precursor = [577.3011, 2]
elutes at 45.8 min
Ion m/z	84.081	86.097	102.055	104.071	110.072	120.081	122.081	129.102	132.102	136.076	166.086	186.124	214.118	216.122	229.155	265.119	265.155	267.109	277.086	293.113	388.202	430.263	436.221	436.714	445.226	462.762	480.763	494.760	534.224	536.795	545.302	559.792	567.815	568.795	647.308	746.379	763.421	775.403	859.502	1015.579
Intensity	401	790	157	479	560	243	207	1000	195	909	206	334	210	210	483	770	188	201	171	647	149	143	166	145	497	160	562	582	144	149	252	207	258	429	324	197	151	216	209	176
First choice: M[Oxidation]EKEIKNVF
Estimated probability: 0.99
Next best: -
PTMs: oxidation on M1; Calculated monoisotopic mass: 1152.5849 Da; Matched intensity: 36%; Cleavages seen: 6 of 8; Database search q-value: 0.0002; Protein: Sentrin-specific protease 1 (SENP1, Q9P0U3); Species: Homo sapiens; Precursor neutral mass: 1152.588 Da
Fragment assignments: 84.08 imm K-NH3; 86.10 imm L/I; 102.06 imm E; 120.08 imm F; 166.09 y1; 265.16 y2; 277.09 b2; 388.20 b6++; 436.22 b7-H2O++; 436.71 b7-NH3++; 445.23 b7++; 494.76 b8++; 534.22 b4; 545.30 precursor-CH4SO++; 647.31 b5; 775.40 b6; 859.50 y7-H2O

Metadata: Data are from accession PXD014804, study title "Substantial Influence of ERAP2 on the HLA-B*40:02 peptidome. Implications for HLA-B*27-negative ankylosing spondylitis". In terms of species, the sample is from Homo sapiens. Sample conditions: strain: HMy2.C1R transfected with HLA-B*40:02; material: B lymphoblastoid cells; extract: HLA class I-bound peptides (W6/32 immunoaffinity, acid elution). Protease: none. For these measurements the instrument was Q Exactive and fragmentation was done by HCD.